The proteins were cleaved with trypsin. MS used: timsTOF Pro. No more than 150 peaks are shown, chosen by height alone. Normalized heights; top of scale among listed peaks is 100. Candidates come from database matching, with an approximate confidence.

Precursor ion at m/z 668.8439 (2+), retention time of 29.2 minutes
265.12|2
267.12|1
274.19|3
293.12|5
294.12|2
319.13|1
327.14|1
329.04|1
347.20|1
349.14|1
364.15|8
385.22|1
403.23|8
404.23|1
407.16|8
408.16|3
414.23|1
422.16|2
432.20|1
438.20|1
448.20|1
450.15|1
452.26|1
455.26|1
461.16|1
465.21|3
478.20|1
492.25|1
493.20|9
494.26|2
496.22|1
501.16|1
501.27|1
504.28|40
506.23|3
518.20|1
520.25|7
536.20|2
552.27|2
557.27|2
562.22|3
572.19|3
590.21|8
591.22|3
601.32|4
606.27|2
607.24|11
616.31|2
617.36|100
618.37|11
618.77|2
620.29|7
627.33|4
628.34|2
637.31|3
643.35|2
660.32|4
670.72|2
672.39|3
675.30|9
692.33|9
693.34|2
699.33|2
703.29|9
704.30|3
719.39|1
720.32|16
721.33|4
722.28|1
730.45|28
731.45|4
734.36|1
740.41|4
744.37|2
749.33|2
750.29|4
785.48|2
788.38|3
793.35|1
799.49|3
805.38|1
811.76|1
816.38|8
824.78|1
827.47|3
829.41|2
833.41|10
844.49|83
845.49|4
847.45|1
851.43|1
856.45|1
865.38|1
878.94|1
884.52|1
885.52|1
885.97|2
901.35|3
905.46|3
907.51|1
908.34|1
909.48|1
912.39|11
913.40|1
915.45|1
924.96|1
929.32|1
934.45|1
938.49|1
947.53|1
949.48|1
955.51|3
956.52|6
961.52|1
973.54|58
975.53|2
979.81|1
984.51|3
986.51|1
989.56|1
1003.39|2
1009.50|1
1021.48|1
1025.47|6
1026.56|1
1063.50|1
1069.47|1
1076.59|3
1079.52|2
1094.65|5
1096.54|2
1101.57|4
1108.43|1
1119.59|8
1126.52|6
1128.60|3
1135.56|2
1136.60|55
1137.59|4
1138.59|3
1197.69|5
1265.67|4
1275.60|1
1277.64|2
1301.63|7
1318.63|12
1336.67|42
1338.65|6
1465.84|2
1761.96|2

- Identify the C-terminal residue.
  R = arginine.

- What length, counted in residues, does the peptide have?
  Its length is 11 residues.

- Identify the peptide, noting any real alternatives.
  AEYENILTEVR - 0.99

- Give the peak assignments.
  274.19 y2
403.23 y3
504.28 y4
617.36 y5
730.45 y6
844.49 y7
973.54 y8
1136.60 y9
364.15 b3
493.20 b4
607.24 b5
720.32 b6
833.41 b7
934.45 b8
1063.50 b9
385.22 y3-H2O
827.47 y7-NH3
414.23 y7-NH3++
956.52 y8-NH3
590.21 b5-NH3
703.29 b6-NH3
816.38 b7-NH3
692.33 a6
660.32 p-NH3++
265.12 internal-EY-CO
293.12 internal-EY
407.16 internal-YEN
422.16 internal-EYE
520.25 internal-YENI
536.20 internal-EYEN
294.12 internal-EY isotope
404.23 y3 isotope
408.16 internal-YEN isotope
591.22 b5-NH3 isotope
618.37 y5 isotope
693.34 a6 isotope
704.30 b6-NH3 isotope
721.33 b6 isotope
731.45 y6 isotope
845.49 y7 isotope

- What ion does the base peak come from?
  m/z 617.36, ion y5, the last 5 residues (LTEVR), charge 1+.